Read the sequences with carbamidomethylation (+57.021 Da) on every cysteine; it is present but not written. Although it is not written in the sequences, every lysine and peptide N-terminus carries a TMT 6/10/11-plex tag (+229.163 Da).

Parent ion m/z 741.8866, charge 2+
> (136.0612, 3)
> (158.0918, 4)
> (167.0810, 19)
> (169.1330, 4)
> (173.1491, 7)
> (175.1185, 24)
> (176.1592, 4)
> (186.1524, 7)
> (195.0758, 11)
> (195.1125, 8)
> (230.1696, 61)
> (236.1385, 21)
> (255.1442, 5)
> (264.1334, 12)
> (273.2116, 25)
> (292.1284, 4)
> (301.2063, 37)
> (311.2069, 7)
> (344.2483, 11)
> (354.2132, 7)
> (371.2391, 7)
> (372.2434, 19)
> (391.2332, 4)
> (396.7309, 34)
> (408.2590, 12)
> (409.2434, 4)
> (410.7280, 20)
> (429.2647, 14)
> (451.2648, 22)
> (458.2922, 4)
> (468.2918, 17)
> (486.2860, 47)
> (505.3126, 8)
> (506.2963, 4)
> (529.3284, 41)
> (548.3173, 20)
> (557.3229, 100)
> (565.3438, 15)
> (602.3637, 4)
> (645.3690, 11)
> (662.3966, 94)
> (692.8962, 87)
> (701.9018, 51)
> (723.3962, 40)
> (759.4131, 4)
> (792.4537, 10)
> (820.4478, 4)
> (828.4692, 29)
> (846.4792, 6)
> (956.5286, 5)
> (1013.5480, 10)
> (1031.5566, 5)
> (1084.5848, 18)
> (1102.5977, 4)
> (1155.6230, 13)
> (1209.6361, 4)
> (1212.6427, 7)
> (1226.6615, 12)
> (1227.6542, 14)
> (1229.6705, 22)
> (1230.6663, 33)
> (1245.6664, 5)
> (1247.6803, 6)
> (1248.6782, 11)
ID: AAGGAPS(+79.97)PPPPVR
Confidence: firm
PTMs: phosphorylation on S7
Theoretical neutral mass: 1481.7595 Da
Error: -0.6 ppm
Backbone bonds with an ion: 10 of 12
Protein: TBC1 domain family member 10B (TBC1D10B, Q4KMP7)
Species: Homo sapiens
Neutral mass: 1481.759 Da
Order not fixed by the main ion series: P6-S7, P11-V12
Annotated peaks:
175.1185,y1+
371.2391,y3+
468.2918,y4+
565.3438,y5+
662.3966,y6+
301.2063,b1+
372.2434,b2+
429.2647,b3+
486.2860,b4+
557.3229,b5+
158.0918,y1-NH3+
354.2132,y3-NH3+
451.2648,y4-NH3+
548.3173,y5-NH3+
645.3690,y6-NH3+
828.4692,y8-H3PO4+
956.5286,y10-H3PO4+
1013.5480,y11-H3PO4+
1084.5848,y12-H3PO4+
723.3962,b7-H3PO4+
820.4478,b8-H3PO4+
273.2116,a1+
344.2483,a2+
458.2922,a4+
529.3284,a5+
692.8962,parent-H3PO4++
195.1125,internal PP
391.2332,internal PPPV
230.1696,tag ion

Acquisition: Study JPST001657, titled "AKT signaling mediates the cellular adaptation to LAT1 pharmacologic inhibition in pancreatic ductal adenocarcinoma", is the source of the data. Taxonomy: Homo sapiens. enzyme=trypsin. Instrument of acquisition: Q Exactive.